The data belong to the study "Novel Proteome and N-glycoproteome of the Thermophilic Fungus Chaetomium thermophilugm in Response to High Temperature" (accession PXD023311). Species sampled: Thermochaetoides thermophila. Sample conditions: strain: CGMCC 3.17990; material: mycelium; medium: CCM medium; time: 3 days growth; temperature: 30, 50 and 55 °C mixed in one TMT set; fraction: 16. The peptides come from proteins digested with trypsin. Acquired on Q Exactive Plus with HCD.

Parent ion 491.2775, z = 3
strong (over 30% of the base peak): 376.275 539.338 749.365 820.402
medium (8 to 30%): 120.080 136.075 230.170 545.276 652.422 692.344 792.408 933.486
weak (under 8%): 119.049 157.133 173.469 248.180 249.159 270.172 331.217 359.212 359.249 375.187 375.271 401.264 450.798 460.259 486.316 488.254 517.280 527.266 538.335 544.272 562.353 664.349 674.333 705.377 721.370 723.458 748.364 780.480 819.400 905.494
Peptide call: [TMT6plex]-EEGFGALYK[TMT6plex] (prob. 99%)
Modified residues: a TMT 6/10/11-plex tag on the N-terminus and a TMT 6/10/11-plex tag on K9
Chemical formula: C63[13C]8H108N12[15N]2O19
Monoisotopic mass: 1470.8124 Da
Error: -1.2 ppm
Matched intensity: 94%
Backbone bonds with an ion: 8 of 8
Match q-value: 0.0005
Organism: Chaetomium thermophilum
Measured neutral mass: 1470.811 Da
Order not fixed by the main ion series: none
Ions assigned: 376.28 [y1], 539.34 [y2], 270.17 [y2++], 652.42 [y3], 723.46 [y4], 780.48 [y5], 359.21 [b1], 488.25 [b2], 545.28 [b3], 692.34 [b4], 749.37 [b5], 820.40 [b6], 933.49 [b7], 359.25 [y1-NH3], 527.27 [b3-H2O], 674.33 [b4-H2O], 331.22 [a1], 460.26 [a2], 517.28 [a3], 664.35 [a4], 721.37 [a5], 792.41 [a6], 905.49 [a7], 120.08 [imm F], 136.08 [imm Y], 230.17 [whole tag]